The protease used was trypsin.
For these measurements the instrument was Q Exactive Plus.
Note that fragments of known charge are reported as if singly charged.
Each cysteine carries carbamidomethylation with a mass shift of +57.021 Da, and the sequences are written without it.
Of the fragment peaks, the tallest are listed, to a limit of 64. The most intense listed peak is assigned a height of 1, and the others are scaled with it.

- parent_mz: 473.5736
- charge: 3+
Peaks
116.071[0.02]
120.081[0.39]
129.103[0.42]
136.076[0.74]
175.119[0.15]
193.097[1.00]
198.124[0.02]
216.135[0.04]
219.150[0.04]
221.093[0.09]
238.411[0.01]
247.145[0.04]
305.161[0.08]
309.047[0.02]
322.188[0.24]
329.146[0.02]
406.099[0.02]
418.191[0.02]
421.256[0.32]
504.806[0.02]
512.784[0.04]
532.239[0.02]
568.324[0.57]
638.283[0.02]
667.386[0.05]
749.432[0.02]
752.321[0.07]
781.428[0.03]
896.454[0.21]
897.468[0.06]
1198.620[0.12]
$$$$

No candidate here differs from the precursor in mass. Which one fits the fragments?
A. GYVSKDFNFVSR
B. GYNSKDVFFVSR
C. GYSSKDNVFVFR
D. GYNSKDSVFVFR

It is C, GYSSKDNVFVFR. Number of matched b and y ions: 3 for A, 3 for B, 12 for C and 8 for D.

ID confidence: 99%
Fragment matches:
mz,ion
120.081,F immonium
136.076,Y immonium
175.119,y1
193.097,a2
198.124,internal SK-H2O
216.135,internal SK
219.150,internal VF-CO
221.093,b2
247.145,internal VF
305.161,y2-NH3
322.188,y2
329.146,internal DNV
418.191,internal SSKD
421.256,y3
512.784,y8²⁺
568.324,y4
638.283,b6
667.386,y5
752.321,b7
781.428,y6
896.454,y7
1198.620,y10